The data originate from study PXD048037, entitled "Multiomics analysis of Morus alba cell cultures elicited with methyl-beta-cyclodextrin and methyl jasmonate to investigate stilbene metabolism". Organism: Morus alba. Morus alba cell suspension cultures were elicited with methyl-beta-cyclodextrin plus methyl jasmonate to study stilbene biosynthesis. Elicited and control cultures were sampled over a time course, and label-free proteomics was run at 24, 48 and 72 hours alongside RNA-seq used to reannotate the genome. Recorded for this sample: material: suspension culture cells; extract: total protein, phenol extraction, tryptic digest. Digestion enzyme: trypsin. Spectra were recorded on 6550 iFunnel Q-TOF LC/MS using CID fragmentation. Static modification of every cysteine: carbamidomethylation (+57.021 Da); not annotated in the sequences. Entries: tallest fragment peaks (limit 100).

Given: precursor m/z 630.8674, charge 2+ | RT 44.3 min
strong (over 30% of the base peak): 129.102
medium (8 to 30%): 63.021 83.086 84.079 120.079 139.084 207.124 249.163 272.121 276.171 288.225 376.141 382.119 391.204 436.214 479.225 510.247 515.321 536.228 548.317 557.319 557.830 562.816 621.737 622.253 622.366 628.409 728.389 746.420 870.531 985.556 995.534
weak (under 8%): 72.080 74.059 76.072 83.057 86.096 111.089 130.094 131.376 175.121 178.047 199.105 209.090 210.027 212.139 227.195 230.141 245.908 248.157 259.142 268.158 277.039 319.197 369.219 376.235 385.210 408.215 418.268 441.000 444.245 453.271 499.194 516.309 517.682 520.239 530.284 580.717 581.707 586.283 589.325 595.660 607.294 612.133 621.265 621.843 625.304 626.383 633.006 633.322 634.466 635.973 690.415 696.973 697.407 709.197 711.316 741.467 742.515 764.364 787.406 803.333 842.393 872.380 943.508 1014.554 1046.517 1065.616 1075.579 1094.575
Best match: FKDEIIPVATK - 99%
Theoretical neutral mass: 1259.7125 Da
Explained intensity: 38%
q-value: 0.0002
Measured neutral mass: 1259.720 Da
Residues whose order the peaks leave open: T10-K11
Ions assigned: 72.080 (immonium V), 86.096 (immonium L/I), 120.079 (immonium F), 129.102 (y1-H2O+), 248.157 (y2+), 259.142 (b2-NH3+), 276.171 (b2+), 319.197 (y3+), 391.204 (b3+), 418.268 (y4+), 453.271 (internal-EIIP), 515.321 (y5+), 520.239 (b4+), 548.317 (y10-H2O++), 557.319 (y10++), 628.409 (y6+), 633.322 (b5+), 728.389 (b6-H2O+), 746.420 (b6+), 870.531 (y8+), 985.556 (y9+)